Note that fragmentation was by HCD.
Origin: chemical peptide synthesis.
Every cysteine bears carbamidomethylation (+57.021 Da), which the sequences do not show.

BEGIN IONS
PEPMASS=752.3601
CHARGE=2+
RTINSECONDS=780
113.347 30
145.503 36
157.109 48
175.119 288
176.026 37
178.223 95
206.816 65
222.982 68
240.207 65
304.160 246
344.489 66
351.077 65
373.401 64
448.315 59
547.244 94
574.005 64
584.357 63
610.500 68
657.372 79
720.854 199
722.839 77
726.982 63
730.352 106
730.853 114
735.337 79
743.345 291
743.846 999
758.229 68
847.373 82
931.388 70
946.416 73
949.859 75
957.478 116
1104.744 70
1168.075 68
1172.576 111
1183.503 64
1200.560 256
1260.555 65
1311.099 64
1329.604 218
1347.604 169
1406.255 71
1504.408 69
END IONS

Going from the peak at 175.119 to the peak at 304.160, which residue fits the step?
Observed 129.041, residue mass 129.043, matched to glutamate (E).

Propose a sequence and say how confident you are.
- RSNTVVGNENEER (prob. 99%)

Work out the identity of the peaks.
175.119 (y1 +R); 304.160 (y2 +E); 547.244 (y4 +NE); 946.416 (y8); 1347.604 (y12); 657.372 (b6); 957.478 (b9 +GNE); 1200.560 (b11 +NE); 1329.604 (b12 +E); 157.109 (y1-H2O); 743.345 (p-H2O²⁺); 743.846 (p-NH3²⁺)